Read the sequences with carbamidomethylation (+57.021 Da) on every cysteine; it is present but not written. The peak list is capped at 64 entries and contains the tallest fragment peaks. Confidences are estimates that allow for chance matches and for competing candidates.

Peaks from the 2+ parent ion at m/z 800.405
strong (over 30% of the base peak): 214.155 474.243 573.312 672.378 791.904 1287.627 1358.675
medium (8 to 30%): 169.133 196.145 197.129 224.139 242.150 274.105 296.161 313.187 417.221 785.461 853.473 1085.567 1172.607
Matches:
1. QLADSGENIVVGGANR, 0.99
Modified residues: none; Monoisotopic mass: 1598.8012 Da; Share of listed intensity explained: 89%; Bond coverage: 9 of 15
Fragment annotation: y4+ 417.221, y5+ 474.243, y6+ 573.312, y7+ 672.378, y8+ 785.461, y11+ 1085.567, y12+ 1172.607, y13+ 1287.627, y14+ 1358.675, b2+ 242.150, b3+ 313.187, b2-H2O+ 224.139, b3-NH3+ 296.161, a2+ 214.155, precursor-NH3++ 791.904, int(ADS) 274.105

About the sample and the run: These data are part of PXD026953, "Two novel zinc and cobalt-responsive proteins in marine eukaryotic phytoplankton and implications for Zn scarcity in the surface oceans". The sample: organism: Thalassiosira pseudonana; strain: CCMP1335; material: whole cells; treatment: cobalt added (no zinc); time: log phase; medium: EDTA-buffered trace metal seawater medium. Digested with trypsin. Analysis was carried out on Q Exactive.